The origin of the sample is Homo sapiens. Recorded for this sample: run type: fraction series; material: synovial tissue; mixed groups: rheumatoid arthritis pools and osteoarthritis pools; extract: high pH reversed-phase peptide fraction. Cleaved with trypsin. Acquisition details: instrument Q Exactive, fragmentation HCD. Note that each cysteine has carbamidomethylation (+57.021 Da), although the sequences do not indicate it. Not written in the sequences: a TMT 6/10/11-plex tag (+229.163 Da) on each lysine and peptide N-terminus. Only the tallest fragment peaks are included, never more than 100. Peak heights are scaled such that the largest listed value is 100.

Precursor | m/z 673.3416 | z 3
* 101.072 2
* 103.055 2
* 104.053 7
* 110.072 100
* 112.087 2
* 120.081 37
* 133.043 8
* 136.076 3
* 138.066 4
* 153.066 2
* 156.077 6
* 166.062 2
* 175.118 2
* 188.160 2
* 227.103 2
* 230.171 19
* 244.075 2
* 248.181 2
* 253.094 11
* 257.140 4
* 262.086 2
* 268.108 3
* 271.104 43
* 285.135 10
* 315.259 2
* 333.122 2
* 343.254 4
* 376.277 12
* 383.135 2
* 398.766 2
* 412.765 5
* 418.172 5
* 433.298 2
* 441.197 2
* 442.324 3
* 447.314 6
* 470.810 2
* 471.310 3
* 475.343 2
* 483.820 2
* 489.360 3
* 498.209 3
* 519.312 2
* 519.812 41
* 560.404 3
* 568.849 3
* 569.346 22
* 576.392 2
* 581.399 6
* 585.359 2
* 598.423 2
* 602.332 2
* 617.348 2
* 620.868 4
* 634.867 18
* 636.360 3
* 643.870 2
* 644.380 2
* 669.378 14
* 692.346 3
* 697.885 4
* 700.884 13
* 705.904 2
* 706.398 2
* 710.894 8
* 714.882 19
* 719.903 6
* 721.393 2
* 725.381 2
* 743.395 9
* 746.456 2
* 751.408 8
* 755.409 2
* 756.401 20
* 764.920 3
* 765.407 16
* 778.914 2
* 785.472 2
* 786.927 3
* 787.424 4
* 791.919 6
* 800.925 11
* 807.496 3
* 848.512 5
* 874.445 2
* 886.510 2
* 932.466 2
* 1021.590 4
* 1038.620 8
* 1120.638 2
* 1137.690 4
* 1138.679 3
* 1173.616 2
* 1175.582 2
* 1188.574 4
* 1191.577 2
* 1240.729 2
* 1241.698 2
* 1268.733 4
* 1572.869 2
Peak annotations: 271.104 is y2 +HD; 418.172 is y3 +F; 343.254 is b1 +L; 442.324 is b2 +V; 598.423 is b3 +R; 412.765 is b5(2+) +PE; 1038.620 is b7 +VD; 519.812 is b7(2+); 1137.690 is b8 +V; 569.346 is b8(2+); 1268.733 is b9 +M; 634.867 is b9(2+); 714.882 is b10(2+) +C; 765.407 is b11(2+) +T; 800.925 is b12(2+) +A; 253.094 is y2-H2O; 581.399 is b3-NH3; 807.496 is b5-NH3; 1021.590 is b7-NH3; 756.401 is b11-H2O(2+); 791.919 is b12-H2O(2+); 315.259 is a1; 1240.729 is a9; 227.103 is PE internal; 244.075 is CT-H2O internal; 257.140 is FH-CO internal; 262.086 is CT internal; 285.135 is FH internal; 333.122 is CTA internal; 441.197 is PEVD internal; 104.053 is M immonium; 110.072 is H immonium; 112.087 is R-NH3 immonium; 120.081 is F immonium; 133.043 is C(cam) immonium; 230.171 is intact tag
Call: LVRPEVDVMCTAFHD
Match confidence: 0.99
Modified residues: only the fixed ones | Chemical formula: C85[13C]4H141N22[15N]O26S2 | Precursor error: +3.2 ppm | Share of listed intensity explained: 68% | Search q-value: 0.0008 | Source protein: Albumin (ALB, P02768) | Neutral mass: 2017.003 Da | Cleavage: one end was not made by the enzyme